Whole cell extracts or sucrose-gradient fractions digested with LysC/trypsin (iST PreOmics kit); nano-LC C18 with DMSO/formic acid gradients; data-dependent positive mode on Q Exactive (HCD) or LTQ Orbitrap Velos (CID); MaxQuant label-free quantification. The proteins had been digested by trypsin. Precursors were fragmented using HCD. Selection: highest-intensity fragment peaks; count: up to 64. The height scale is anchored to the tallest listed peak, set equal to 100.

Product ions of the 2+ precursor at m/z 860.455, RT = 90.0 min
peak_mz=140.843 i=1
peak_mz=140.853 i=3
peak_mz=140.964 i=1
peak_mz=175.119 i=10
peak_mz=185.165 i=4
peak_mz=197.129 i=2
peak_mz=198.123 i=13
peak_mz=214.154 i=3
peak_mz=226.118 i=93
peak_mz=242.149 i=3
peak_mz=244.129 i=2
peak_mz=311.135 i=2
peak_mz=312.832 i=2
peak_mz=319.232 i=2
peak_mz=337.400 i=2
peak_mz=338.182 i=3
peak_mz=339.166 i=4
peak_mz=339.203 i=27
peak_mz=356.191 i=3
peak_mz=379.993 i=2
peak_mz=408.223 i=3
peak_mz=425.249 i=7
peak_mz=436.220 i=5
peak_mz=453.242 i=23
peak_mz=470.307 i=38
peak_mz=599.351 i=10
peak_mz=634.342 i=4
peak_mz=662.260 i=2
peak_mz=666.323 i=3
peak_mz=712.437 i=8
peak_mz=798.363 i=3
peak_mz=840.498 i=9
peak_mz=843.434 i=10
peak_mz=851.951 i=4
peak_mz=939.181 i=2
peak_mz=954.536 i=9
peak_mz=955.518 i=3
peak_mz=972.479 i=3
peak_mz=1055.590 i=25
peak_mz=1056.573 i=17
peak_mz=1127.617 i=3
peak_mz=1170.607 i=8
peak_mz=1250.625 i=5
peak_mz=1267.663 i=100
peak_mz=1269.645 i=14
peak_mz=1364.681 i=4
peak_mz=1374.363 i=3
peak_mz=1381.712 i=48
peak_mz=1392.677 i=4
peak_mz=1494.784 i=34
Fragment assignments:
175.119 y1
470.307 y4
599.351 y5
712.437 y6
840.498 y7
954.536 y8
1055.590 y9
1170.607 y10
1267.663 y11
634.342 y11++
1381.712 y12
1494.784 y13
226.118 b2
339.203 b3
453.242 b4
1250.625 b11
1364.681 y12-NH3
436.220 b4-NH3
198.123 a2
425.249 a4
851.951 parent-NH3++
197.129 int(PV)
214.154 int(QI-CO)
242.149 int(QI)
356.191 int(QIN)
Candidates:
#1 PQINPDTNQLEPVVR (very strong)
Calculated mass: 1718.8951 Da
Share of listed intensity explained: 83%
Bonds covered: 11 of 14
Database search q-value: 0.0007
Protein's organism: Bdellovibrio bacteriovorus
Precursor neutral mass: 1718.895 Da
Residues the ladder does not order: P1-Q2, P12-V14